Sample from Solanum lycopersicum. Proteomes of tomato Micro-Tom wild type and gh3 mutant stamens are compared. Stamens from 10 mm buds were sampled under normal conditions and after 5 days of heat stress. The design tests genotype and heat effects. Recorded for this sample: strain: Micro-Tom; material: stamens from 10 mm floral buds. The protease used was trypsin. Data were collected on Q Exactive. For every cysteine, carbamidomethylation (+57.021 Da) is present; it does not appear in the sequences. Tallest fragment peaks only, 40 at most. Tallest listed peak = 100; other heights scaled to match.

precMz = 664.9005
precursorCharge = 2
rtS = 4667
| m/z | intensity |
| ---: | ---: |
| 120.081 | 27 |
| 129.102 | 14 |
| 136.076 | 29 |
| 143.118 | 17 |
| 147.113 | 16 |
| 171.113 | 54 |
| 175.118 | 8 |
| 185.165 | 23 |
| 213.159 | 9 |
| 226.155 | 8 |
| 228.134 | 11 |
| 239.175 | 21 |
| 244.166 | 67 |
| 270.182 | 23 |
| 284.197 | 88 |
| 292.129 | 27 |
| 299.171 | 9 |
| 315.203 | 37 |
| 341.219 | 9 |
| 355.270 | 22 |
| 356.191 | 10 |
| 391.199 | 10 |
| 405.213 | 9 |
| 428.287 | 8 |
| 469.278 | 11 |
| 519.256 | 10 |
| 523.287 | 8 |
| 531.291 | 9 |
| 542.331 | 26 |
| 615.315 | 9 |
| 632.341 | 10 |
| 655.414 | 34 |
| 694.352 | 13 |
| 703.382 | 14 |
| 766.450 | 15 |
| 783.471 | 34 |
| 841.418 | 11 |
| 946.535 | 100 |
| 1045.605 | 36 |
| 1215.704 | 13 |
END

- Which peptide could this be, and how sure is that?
  IGLVYQINIAPK
Certainty: 99%

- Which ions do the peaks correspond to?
  y1-H2O 129.102; Imm-Y 136.076; a2 143.118; y1 147.113; b2 171.113; internal-LV-CO 185.165; internal-LV 213.159; y2-H2O 226.155; internal-IN 228.134; y2 244.166; internal-GLV 270.182; b3 284.197; internal-YQ 292.129; internal-NIA 299.171; y3 315.203; internal-INI 341.219; internal-QIN 356.191; internal-VYQ 391.199; internal-YQI 405.213; y4 428.287; internal-QINI 469.278; internal-YQIN 519.256; y5 542.331; y6 655.414; y7-NH3 766.450; y7 783.471; y8 946.535; y9 1045.605; y11 1215.704